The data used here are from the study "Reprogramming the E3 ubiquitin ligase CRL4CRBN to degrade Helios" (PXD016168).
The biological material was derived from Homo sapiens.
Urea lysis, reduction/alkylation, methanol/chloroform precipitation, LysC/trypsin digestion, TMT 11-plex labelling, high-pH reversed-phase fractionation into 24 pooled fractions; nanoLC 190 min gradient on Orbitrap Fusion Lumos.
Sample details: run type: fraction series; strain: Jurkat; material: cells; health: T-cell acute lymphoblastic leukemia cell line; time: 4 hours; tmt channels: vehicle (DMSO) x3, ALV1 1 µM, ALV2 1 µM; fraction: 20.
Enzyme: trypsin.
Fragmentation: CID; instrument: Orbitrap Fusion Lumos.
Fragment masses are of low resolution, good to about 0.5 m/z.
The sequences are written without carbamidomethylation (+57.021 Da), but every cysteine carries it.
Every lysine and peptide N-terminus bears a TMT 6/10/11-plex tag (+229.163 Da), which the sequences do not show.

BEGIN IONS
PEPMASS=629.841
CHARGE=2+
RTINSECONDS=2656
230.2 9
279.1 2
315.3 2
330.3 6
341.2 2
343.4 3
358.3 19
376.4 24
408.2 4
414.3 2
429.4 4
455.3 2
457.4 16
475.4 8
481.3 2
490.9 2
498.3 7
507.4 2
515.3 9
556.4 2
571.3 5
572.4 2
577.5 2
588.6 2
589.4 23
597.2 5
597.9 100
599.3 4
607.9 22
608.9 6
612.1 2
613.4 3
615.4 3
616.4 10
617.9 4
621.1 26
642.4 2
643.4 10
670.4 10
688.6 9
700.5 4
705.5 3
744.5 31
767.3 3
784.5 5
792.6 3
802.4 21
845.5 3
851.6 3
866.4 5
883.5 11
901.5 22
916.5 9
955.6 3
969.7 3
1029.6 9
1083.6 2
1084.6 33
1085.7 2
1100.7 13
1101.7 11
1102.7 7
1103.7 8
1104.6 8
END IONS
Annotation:
515.3 y4
616.4 y5
802.4 y6
901.5 y7
358.3 b1
457.4 b2
643.4 b3
744.5 b4
969.7 b6
1084.6 b7
498.3 y4-NH3
599.3 y5-NH3
784.5 y6-H2O
883.5 y7-H2O
330.3 a1
429.4 a2
615.4 a3
621.1 p-H2O²⁺
1085.7 b7 iso1
Candidate peptides:
  QVWTPQDR, confident
Modified residues: only the fixed ones; Chemical formula: C53[13C]4H88N15[15N]O16; Calculated mass: 1257.6669 Da; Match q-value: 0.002; Residues whose order the peaks leave open: P5-Q6